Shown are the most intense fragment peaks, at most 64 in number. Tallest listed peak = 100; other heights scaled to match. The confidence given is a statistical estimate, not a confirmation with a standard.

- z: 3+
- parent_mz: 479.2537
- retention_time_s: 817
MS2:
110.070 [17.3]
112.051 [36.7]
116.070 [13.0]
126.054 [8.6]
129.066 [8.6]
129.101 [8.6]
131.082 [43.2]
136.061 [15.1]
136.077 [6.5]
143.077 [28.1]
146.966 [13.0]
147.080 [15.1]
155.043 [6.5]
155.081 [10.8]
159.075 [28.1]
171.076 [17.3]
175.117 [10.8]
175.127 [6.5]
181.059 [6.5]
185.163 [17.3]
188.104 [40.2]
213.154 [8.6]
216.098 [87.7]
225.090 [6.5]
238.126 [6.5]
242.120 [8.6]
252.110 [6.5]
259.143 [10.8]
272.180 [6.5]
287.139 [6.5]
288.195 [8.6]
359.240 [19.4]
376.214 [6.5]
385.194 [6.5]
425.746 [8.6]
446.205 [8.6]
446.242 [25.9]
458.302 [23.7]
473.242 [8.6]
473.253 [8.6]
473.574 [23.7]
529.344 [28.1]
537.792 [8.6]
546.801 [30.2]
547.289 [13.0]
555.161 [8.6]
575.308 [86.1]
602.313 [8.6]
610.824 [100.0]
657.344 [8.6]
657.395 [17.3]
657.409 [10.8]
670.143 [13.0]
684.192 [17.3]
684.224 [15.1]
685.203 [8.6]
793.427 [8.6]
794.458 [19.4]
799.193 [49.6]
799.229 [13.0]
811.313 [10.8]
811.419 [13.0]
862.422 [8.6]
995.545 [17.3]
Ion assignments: 175.117 = y1 +R, 359.240 = y3 +AL, 458.302 = y4 +V, 529.344 = y5 +A, 657.409 = y6 +Q, 794.458 = y7 +H, 995.545 = y9 +SN, 546.801 = y10^2 +P, 575.308 = y11^2 +G, 610.824 = y12^2 +A, 216.098 = b2 +NT, 287.139 = b3 +A, 446.242 = y8-17^2, 537.792 = y10-18^2, 602.313 = y12-17^2, 188.104 = a2, 259.143 = a3, 473.253 = p-18^3, 473.574 = p-17^3, 129.066 = int. AG, 155.081 = int. GP, 252.110 = int. NH, 110.070 = Imm-H
ID: NTAGPSNHQAVALR [very high, 99%]
Molecular formula: C59H98N22O20 | Bonds covered: 10 of 13 | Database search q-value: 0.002 | Stretches of unproven order: N1-T2, S6-N7, A12-L13

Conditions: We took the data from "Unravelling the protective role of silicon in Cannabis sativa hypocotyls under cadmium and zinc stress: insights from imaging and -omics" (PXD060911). Source species: Cannabis sativa. Experimental condition: material: hypocotyl; treatment: control. Digestion of the proteins employed trypsin. Recorded with CID fragmentation (instrument: TripleTOF 6600).